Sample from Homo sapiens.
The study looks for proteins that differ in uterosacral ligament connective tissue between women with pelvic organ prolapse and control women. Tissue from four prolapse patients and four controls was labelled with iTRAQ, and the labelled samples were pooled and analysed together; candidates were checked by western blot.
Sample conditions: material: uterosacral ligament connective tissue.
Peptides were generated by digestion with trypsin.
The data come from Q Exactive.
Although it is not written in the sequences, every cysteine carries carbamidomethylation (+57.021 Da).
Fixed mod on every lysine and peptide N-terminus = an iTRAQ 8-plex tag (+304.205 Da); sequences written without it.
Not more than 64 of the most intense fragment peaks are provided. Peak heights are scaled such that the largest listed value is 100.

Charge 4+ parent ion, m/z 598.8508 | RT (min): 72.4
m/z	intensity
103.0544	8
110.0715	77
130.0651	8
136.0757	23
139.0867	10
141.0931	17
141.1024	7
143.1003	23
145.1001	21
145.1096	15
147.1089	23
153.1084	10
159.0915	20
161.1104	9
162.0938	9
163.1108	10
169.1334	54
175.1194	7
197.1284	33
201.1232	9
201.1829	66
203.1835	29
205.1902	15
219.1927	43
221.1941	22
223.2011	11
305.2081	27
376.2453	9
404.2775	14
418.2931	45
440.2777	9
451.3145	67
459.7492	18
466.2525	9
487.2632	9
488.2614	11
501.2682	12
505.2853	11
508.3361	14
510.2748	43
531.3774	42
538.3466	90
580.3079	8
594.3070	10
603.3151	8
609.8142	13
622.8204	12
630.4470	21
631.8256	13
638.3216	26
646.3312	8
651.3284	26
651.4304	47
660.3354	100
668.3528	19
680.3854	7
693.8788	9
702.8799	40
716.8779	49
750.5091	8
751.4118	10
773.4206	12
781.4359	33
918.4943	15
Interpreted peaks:
110.0715 → Imm-H
136.0757 → Imm-Y
159.0915 → Imm-W
169.1334 → int. PV-CO
197.1284 → int. PV
201.1232 → int. IS
376.2453 → b1
451.3145 → y1
459.7492 → b5++
501.2682 → b6-H2O++
505.2853 → b2
510.2748 → b6++
538.3466 → y2
594.3070 → b7-H2O++
603.3151 → b7++
622.8204 → b8-H2O++
631.8256 → b8++
651.3284 → b9-H2O++
651.4304 → y3
660.3354 → b9++
668.3528 → b3
716.8779 → b10++
750.5091 → y4
773.4206 → b11++
781.4359 → b4
918.4943 → b5
Proposed sequence: AEYLHTWGGLLPVISK, 99%
Mods: only the fixed ones
Formula: C99[13C]14H178N26[15N]2O28
Matched intensity: 54%
Cleavages seen: 15 of 15
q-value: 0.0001
Precursor neutral mass: 2391.374 Da
Order not shown by the fragments: none